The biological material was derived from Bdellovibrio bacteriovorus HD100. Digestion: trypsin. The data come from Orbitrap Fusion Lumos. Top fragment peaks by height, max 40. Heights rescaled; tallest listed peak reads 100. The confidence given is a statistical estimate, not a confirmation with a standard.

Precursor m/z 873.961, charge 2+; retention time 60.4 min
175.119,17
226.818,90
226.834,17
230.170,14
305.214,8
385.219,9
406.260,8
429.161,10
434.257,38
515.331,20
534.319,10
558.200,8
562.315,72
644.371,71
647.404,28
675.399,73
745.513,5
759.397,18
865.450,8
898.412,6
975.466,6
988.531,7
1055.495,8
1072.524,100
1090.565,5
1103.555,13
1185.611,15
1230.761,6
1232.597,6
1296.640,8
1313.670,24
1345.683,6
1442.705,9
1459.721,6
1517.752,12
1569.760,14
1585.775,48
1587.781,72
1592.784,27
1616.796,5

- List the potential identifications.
  (tmtpro)-EQIPSEDELNLR - 0.99

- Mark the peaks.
  175.119 (y(1)), 305.214 (tag ion), 385.219 (y(3)-NH3), 406.260 (a(1)), 429.161 (int PSED), 434.257 (b(1)), 515.331 (y(4)), 534.319 (a(2)), 558.200 (int PSEDE), 562.315 (b(2)), 644.371 (y(5)), 647.404 (a(3)), 675.399 (b(3)), 759.397 (y(6)), 865.450 (parent-NH3(2+)), 975.466 (y(8)), 988.531 (b(6)), 1055.495 (y(9)-NH3), 1072.524 (y(9)), 1103.555 (b(7)), 1185.611 (y(10)), 1232.597 (b(8)), 1296.640 (y(11)-NH3), 1313.670 (y(11)), 1345.683 (b(9)), 1442.705 (b(10)-NH3), 1459.721 (b(10))

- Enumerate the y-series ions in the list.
  y1, y4, y5, y6, y8, y9, y10 and y11.

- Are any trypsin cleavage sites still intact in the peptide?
  Count: 0.

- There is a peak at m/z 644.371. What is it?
  m/z 644.371 represents y(5), namely the last 5 residues (ELNLR), charge 1+.

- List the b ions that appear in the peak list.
  b1, b2, b3, b6, b7, b8, b9 and b10.